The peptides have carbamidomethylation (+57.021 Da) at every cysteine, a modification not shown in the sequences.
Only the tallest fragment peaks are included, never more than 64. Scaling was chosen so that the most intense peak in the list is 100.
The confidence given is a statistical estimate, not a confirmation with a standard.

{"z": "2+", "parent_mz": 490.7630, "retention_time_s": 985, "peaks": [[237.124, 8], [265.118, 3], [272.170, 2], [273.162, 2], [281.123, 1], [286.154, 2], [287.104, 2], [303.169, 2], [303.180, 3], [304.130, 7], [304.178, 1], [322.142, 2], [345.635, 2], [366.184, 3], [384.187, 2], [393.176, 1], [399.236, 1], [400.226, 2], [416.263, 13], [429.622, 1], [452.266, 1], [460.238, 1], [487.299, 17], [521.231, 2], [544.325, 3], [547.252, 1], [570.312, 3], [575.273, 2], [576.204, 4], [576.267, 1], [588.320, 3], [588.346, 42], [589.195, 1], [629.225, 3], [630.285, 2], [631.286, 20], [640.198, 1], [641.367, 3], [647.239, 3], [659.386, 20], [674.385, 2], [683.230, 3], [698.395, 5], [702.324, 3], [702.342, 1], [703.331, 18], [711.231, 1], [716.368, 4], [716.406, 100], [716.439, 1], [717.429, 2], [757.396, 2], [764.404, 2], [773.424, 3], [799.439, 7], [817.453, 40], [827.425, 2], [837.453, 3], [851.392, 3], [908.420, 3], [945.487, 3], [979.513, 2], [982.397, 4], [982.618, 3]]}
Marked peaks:
- 303.180: y3 +AGR
- 416.263: y4 +I
- 487.299: y5 +A
- 588.346: y6 +T
- 659.386: y7 +A
- 716.406: y8 +G
- 817.453: y9 +T
- 265.118: b2 +YT
- 322.142: b3 +G
- 393.176: b4 +A
- 286.154: y3-NH3
- 399.236: y4-NH3
- 641.367: y7-H2O
- 698.395: y8-H2O
- 799.439: y9-H2O
- 400.226: y9-H2O^2+
- 304.130: b3-H2O
- 547.252: b6-H2O
- 237.124: a2
Possible sequences:
1. YTGATAIAGR (prob. 0.99)
Modified residues: none
Calculated mass: 979.5087 Da
Bond coverage: 7 of 9
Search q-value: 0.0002
Order not shown by the fragments: A8-R10

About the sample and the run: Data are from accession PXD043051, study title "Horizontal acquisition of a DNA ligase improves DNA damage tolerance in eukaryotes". Sample: Adineta vaga. Sample details: material: whole animal soluble protein extract. The protease used was trypsin. The spectra were recorded on timsTOF Pro.